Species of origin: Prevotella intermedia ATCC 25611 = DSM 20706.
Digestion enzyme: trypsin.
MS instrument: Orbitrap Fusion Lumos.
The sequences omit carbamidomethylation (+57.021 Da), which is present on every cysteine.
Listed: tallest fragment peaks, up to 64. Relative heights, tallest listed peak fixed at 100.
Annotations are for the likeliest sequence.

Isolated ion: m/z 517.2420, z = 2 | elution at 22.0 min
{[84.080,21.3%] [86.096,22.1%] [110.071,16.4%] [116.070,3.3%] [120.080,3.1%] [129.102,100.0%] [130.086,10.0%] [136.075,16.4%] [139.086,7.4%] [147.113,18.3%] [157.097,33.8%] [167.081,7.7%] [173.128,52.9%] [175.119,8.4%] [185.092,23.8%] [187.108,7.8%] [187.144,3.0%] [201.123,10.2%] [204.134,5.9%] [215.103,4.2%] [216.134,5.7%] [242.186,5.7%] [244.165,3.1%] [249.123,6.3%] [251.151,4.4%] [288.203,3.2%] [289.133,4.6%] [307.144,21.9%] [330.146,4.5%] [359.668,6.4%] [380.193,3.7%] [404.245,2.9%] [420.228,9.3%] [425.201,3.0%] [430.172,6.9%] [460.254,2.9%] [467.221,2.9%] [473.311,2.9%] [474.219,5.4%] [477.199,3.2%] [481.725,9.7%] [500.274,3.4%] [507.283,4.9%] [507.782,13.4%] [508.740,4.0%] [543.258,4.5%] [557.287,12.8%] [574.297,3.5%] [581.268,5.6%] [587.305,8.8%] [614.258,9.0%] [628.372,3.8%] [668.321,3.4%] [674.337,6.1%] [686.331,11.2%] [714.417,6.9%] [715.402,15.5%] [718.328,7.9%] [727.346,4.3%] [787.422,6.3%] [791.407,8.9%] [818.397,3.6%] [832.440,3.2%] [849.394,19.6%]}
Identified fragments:
147.113	y1 +K
420.228	y3 +WS
557.287	y4 +H
686.331	y5 +E
849.394	y6 +Y
425.201	y6++
185.092	b2 +SP
477.199	b4 +YE
614.258	b5 +H
129.102	y1-H2O
130.086	y1-NH3
216.134	y2-H2O
668.321	y5-H2O
167.081	b2-H2O
330.146	b3-H2O
157.097	a2
508.740	prec-NH3++
430.172	YEH internal
84.080	imm(K-NH3)
110.071	imm(H)
136.075	imm(Y)
Match: SPYEHWSK - 75%
Observed mass: 1032.469 Da